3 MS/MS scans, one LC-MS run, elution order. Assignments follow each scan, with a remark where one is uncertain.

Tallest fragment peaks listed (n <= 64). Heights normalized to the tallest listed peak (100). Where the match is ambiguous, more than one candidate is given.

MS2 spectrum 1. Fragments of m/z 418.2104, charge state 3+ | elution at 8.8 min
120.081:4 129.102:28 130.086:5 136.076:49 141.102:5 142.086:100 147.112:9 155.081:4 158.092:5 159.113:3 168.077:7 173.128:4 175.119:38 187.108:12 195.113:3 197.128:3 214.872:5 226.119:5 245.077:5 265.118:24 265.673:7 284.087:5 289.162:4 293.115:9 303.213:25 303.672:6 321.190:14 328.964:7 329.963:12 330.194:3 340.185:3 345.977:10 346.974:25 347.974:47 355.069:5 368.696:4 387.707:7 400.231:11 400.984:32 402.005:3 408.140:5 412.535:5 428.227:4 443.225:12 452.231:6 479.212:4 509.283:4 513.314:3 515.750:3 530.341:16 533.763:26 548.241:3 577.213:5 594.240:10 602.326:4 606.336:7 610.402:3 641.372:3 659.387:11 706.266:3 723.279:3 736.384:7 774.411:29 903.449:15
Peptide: K(+58.01)YEDEINKR
Certainty: likely
Annotated peaks:
120.081 4 ?
129.102 28 ?
130.086 5 ?
136.076 49 Imm-Y
141.102 5 ?
142.086 100 ?
147.112 9 ?
155.081 4 ?
158.092 5 y1-NH3
159.113 3 a1
168.077 7 ?
173.128 4 ?
175.119 38 y1
187.108 12 ?
195.113 3 ?
197.128 3 ?
214.872 5 ?
226.119 5 ?
245.077 5 int. ED
265.118 24 int. YE-CO
265.673 7 y4++
284.087 5 ?
289.162 4 ?
293.115 9 int. YE
303.213 25 y2
303.672 6 ?
321.190 14 y5-H2O++
328.964 7 ?
329.963 12 ?
330.194 3 y5++
340.185 3 ?
345.977 10 ?
346.974 25 ?
347.974 47 ?
355.069 5 ?
368.696 4 ?
387.707 7 y6++
400.231 11 y3-NH3
400.984 32 ?
402.005 3 ?
408.140 5 int. YED
412.535 5 p-NH3+++
428.227 4 ?
443.225 12 y7-H2O++
452.231 6 y7++
479.212 4 b3
509.283 4 ?
513.314 3 y4-NH3
515.750 3 ?
530.341 16 y4
533.763 26 y8++
548.241 3 ?
577.213 5 b4-NH3
594.240 10 b4
602.326 4 ?
606.336 7 ?
610.402 3 ?
641.372 3 y5-H2O
659.387 11 y5
706.266 3 b5-NH3
723.279 3 b5
736.384 7 ?
774.411 29 y6
903.449 15 y7

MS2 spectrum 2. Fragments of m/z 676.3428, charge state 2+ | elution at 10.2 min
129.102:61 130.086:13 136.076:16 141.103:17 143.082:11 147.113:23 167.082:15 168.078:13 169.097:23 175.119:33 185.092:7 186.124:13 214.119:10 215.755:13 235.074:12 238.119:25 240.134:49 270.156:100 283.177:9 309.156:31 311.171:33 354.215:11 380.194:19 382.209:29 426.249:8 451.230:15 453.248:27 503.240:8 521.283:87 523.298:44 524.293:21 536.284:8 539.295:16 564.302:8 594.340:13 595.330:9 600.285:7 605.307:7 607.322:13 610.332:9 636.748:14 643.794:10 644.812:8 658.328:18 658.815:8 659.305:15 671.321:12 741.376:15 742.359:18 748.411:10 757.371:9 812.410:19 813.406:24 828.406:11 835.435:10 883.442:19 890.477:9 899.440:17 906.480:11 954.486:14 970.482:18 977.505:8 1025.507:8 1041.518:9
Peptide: AAPAAAAAM(+15.99)APP(+15.99)GPR
Certainty: toss-up
Runners-up: AAPAAAAAM(+15.99)AP(+15.99)PGPR [long shot]
The fragments leave the site open.
Annotated peaks (top candidate):
129.102 61 ?
130.086 13 ?
136.076 16 ?
141.103 17 ?
143.082 11 b2
147.113 23 ?
167.082 15 ?
168.078 13 ?
169.097 23 ?
175.119 33 y1
185.092 7 ?
186.124 13 ?
214.119 10 int. AAA
215.755 13 ?
235.074 12 ?
238.119 25 ?
240.134 49 b3
270.156 100 ?
283.177 9 a4
309.156 31 ?
311.171 33 b4
354.215 11 a5
380.194 19 ?
382.209 29 b5
426.249 8 ?
451.230 15 ?
453.248 27 b6
503.240 8 ?
521.283 87 ?
523.298 44 ?
524.293 21 ?
536.284 8 ?
539.295 16 y5
564.302 8 ?
594.340 13 ?
595.330 9 b8
600.285 7 ?
605.307 7 y13++
607.322 13 ?
610.332 9 y6
636.748 14 ?
643.794 10 ?
644.812 8 ?
658.328 18 ?
658.815 8 ?
659.305 15 ?
671.321 12 ?
741.376 15 ?
742.359 18 b9
748.411 10 ?
757.371 9 y7
812.410 19 ?
813.406 24 b10
828.406 11 y8
835.435 10 ?
883.442 19 ?
890.477 9 ?
899.440 17 y9
906.480 11 y10-CH4SO
954.486 14 ?
970.482 18 y10
977.505 8 ?
1025.507 8 ?
1041.518 9 y11

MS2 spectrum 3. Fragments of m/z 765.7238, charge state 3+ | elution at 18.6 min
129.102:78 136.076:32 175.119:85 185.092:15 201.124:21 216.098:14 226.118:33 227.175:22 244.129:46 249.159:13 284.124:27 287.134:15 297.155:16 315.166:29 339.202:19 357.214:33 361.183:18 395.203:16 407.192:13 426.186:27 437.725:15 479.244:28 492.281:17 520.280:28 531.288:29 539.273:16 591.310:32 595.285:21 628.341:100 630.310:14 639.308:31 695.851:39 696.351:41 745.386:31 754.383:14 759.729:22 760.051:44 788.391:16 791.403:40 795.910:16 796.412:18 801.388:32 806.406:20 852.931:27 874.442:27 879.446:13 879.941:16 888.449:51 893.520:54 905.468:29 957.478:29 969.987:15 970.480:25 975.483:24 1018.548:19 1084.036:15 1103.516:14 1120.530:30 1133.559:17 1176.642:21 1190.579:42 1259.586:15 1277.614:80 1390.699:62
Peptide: unidentified

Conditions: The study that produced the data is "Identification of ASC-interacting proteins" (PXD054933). Sample source (organism): Mus musculus. Conditions of this sample: material: bone marrow-derived macrophages; genotype: Asc knockout; treatment: LPS plus ATP; dose: LPS 500 ng/mL, ATP 5 mM; extract: anti-ASC immunoprecipitation. Peptides were produced with trypsin as the protease. The mass spectrometer used was Q Exactive HF, with HCD as the fragmentation method.